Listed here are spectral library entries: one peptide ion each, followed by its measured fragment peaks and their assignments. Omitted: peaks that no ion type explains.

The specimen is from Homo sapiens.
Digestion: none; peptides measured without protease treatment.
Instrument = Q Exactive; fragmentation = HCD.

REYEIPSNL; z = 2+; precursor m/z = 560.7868
86.10;54% (imm L/I),
87.06;11% (imm N),
132.10;13% (y(1)),
167.08;4% (internal-PS-H2O),
185.09;7% (internal-PS),
229.12;9% (y(2)-NH3),
246.14;15% (y(2)),
281.12;9% (internal-PSN-H2O),
299.13;11% (internal-PSN),
333.18;4% (y(3)),
412.22;4% (y(4)-H2O),
413.20;14% (y(4)-NH3),
430.23;36% (y(4)),
578.26;56% (b(4)),
663.35;23% (a(5)),
691.34;100% (b(5)),
847.43;4% (a(7)),
857.41;8% (b(7)-H2O),
875.43;15% (b(7)),
989.47;12% (b(8))
Certainty: secure, 99%

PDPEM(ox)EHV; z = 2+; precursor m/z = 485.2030
70.07;100% (imm P),
72.08;30% (imm V),
110.07;21% (imm H),
118.09;9% (y(1)),
185.09;35% (a(2)),
213.09;48% (b(2)),
255.15;8% (y(2)),
347.16;8% (y(6)-CH4SO++),
379.16;30% (y(6)++),
531.23;5% (y(4)),
640.24;5% (internal-PEM(ox)EH),
693.32;19% (y(6)-CH4SO),
757.32;45% (y(6)),
872.35;9% (y(7))
Certainty: secure, 99%

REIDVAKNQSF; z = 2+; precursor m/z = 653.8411
120.08;21% (imm F),
166.09;29% (y(1)),
455.25;22% (b(8)-NH3++),
514.26;62% (b(4)),
519.27;23% (b(9)-NH3++),
527.78;39% (b(9)++),
562.79;22% (b(10)-NH3++),
571.30;28% (b(10)++),
613.33;52% (b(5)),
644.84;40% (p-H2O++),
645.33;100% (p-NH3++),
684.37;78% (b(6)),
812.46;65% (b(7))
Certainty: secure, 99%

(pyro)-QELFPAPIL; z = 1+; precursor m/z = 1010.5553
70.07;11% (imm P),
86.10;9% (imm L/I),
120.08;39% (imm F),
141.10;6% (internal-PA-CO),
169.10;10% (internal-PA),
183.15;27% (internal-PI-CO),
211.14;44% (internal-PI),
245.19;3% (y(2)),
266.15;10% (internal-PAP),
316.17;6% (internal-FPA),
326.17;4% (a(3)),
342.24;100% (y(3)),
354.17;28% (b(3)),
379.23;26% (internal-PAPI),
413.27;5% (y(4)),
473.24;18% (a(4)),
501.23;60% (b(4)),
510.33;52% (y(5)),
598.29;16% (b(5)),
657.40;6% (y(6)),
669.32;8% (b(6)),
766.38;3% (b(7))
Certainty: secure, 99%